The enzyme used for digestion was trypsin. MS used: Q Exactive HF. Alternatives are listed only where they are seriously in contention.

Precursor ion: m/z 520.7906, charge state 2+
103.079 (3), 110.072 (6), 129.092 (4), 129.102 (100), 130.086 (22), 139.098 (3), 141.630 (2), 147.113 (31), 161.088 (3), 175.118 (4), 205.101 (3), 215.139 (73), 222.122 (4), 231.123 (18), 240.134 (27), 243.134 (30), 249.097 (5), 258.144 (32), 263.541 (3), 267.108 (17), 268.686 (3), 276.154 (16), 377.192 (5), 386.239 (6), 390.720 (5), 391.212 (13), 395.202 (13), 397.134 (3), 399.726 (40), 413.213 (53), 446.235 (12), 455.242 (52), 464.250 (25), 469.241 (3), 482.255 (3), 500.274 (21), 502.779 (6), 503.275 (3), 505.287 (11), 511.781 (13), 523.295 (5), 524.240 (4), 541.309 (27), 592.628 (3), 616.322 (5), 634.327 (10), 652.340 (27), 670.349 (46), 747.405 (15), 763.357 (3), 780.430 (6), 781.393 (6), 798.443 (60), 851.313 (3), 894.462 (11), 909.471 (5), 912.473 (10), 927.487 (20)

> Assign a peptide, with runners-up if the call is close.
LEKEKHEK
Estimated confidence: very strong

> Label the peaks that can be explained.
m/z 110.072: H immonium
m/z 129.102: y1-H2O
m/z 130.086: y1-NH3
m/z 147.113: y1
m/z 215.139: a2
m/z 243.134: b2
m/z 249.097: int HE-H2O
m/z 258.144: y2-H2O
m/z 267.108: int HE
m/z 276.154: y2
m/z 386.239: int KEK
m/z 390.720: y6-H2O++
m/z 391.212: y6-NH3++
m/z 395.202: y3-H2O
m/z 399.726: y6++
m/z 413.213: y3
m/z 455.242: y7-H2O++
m/z 464.250: y7++
m/z 482.255: b4-H2O
m/z 500.274: b4
m/z 511.781: precursor-H2O++
m/z 523.295: y4-H2O
m/z 541.309: y4
m/z 652.340: y5-H2O
m/z 670.349: y5
m/z 780.430: y6-H2O
m/z 798.443: y6
m/z 894.462: b7
m/z 909.471: y7-H2O
m/z 927.487: y7

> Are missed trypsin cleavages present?
The sequence shows 2: after K3 and K5.

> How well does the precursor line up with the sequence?
Calc. m/z 520.7904, error +0.4 ppm.